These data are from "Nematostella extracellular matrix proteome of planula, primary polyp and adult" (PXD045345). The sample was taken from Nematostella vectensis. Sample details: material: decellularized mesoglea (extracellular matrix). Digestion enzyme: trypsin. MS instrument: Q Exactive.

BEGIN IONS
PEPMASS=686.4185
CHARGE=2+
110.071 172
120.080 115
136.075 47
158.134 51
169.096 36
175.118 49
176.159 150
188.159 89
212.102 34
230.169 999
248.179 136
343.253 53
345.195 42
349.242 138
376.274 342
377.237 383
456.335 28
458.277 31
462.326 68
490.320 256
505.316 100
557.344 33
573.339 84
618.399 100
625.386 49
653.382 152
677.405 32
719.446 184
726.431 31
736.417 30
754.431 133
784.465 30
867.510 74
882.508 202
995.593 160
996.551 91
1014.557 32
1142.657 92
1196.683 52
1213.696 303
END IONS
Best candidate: (+229.16)-FLYTLEK(+229.16) - 99%
PTMs: a TMT 6/10/11-plex tag on the N-terminus and a TMT 6/10/11-plex tag on K7; Molecular formula: C61[13C]8H108N10[15N]2O16; Theoretical neutral mass: 1370.8215 Da; Error: +0.7 ppm; Bond coverage: 6 of 6; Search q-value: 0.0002
Peaks accounted for: {"imm F": 120.080, "imm Y": 136.075, "whole tag": 230.169, "a1": 349.242, "y1": 376.274, "b1": 377.237, "a2": 462.326, "b2": 490.320, "y2": 505.316, "y3": 618.399, "a3": 625.386, "b3": 653.382, "precursor-H2O++": 677.405, "y4": 719.446, "a4": 726.431, "b4-H2O": 736.417, "b4": 754.431, "b5": 867.510, "y5": 882.508, "y6": 995.593, "b6": 996.551}